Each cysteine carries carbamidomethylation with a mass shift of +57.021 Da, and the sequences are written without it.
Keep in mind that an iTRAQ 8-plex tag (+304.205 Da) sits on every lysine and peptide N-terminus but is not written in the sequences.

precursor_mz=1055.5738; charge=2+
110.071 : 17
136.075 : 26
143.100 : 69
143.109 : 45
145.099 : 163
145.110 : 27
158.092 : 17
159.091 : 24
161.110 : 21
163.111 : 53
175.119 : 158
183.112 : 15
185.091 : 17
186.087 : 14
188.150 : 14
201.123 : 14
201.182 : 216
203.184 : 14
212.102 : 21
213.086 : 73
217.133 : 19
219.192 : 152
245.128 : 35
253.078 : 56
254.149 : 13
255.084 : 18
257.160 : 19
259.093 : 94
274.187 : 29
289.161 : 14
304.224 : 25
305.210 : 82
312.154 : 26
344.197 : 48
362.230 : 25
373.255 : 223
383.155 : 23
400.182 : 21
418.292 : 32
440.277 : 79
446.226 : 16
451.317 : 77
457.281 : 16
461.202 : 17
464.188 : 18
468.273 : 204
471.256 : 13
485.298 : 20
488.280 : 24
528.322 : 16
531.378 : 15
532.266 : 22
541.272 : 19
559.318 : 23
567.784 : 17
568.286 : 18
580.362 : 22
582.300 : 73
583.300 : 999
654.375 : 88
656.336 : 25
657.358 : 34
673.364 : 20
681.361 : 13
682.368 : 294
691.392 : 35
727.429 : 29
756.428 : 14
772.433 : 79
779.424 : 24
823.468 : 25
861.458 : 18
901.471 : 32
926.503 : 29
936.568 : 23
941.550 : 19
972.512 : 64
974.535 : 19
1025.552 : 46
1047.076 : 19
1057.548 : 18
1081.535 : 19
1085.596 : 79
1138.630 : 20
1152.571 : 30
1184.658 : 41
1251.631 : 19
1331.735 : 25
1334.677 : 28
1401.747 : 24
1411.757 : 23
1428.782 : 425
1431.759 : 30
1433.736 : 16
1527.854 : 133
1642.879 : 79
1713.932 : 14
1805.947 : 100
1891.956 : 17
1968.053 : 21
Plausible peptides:
  YDVPFVLAEVNADVVR | 99%
Elemental formula: C90[13C]7H152N23[15N]O28
Calculated monoisotopic mass: 2109.1413 Da
Precursor mass error: -3.9 ppm
Intensity explained: 63%
Cleavages seen: 15 of 15
Order not shown by the fragments: none
Annotation:
b2 583.300
y13 1428.782
b3 682.368
y3 373.255
b1 468.273
y1 175.119
y14 1527.854
a3 654.375
cleaved tag 305.210
a1 440.277
y10 1085.596
y7 772.433
y15 1642.879
y9 972.512
int VPF 344.197
b6 1025.552
y11 1184.658
int PF 245.128
y12-H2O++ 657.358
y8 901.471
b5 926.503
y2 274.187
int DVP 312.154
immonium Y 136.075
y6-NH3 656.336
y12 1331.735
y4 488.280
b4 779.424
y13-NH3 1411.757
y5 559.318
int VNAD 400.182
y6 673.364
b7 1138.630
y2-NH3 257.160
int PF-CO 217.133
parent-NH3++ 1047.076
y1-NH3 158.092
int PFVL 457.281
int NA 186.087
y4-NH3 471.256

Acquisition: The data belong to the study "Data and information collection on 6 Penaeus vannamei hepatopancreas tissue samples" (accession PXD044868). The analysed material came from Penaeus vannamei. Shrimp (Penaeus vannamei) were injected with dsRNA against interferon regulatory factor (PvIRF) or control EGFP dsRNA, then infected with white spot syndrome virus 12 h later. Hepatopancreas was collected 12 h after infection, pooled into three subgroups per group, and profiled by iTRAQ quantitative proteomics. Recorded for this sample: material: hepatopancreas; treatment: white spot syndrome virus infection; time: 12 h post infection. Proteolytic enzyme: trypsin. Measured on Q Exactive HF.